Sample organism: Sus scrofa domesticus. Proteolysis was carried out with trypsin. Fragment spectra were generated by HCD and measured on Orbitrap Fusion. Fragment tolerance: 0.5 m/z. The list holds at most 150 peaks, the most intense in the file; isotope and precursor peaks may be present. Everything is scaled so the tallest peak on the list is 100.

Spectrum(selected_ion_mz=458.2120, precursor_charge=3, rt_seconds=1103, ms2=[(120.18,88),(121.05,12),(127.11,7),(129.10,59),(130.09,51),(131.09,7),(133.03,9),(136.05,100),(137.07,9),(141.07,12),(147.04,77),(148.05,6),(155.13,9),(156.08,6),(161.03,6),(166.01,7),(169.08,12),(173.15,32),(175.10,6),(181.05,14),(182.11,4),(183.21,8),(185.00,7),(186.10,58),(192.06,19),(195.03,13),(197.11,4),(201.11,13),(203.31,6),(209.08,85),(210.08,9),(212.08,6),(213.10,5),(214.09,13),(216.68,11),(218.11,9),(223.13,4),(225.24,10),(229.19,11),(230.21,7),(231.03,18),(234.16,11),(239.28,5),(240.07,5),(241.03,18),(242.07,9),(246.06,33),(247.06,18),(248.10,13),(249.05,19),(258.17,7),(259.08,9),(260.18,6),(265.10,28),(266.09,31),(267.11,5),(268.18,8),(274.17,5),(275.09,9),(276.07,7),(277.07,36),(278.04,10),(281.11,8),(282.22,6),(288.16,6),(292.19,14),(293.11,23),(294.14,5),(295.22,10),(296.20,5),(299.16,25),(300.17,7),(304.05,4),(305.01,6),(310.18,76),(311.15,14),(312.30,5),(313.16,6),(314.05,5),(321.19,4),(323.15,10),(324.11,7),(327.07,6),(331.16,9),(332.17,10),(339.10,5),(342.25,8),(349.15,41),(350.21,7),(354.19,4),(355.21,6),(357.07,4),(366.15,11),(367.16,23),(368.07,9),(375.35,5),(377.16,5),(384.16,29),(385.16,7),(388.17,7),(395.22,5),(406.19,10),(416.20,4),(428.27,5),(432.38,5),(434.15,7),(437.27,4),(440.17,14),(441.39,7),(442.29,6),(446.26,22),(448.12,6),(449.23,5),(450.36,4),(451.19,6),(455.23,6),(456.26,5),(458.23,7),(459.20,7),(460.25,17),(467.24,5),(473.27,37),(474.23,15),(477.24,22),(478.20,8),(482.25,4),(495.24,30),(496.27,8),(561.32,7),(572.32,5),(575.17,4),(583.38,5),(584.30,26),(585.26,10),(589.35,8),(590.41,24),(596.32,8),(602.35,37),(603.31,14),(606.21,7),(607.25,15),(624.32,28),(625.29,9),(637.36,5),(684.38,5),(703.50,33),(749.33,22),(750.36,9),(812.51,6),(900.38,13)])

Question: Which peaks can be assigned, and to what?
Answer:
immonium F 120.18
y1-H2O 129.10
immonium Y 136.05
y1 147.04
b2 209.08
b3 266.09
y2-H2O 292.19
y2-NH3 293.11
y2 310.18
b4-H2O 349.15
b4-H2O isotope 350.21
b4 367.16
y6^2+ 440.17
y3 473.27
y3 isotope 474.23
b5-H2O 477.24
b5-H2O isotope 478.20
b5 495.24
b5 isotope 496.27
y4-H2O 584.30
y4 602.35
y4 isotope 603.31
b6 624.32
b6 isotope 625.29
y5 749.33
y5 isotope 750.36
b8 900.38

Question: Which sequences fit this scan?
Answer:
1) AHGTQEFEYYK - 0.99

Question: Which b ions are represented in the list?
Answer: b2, b3, b4, b5, b6 and b8.

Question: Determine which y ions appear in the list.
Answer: y1, y2, y3, y4, y5 and y6.

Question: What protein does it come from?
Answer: Choline transporter-like protein 2 (SLC44A2, F1S584), residues 126 to 136; it is shared, with other genes numbering 1.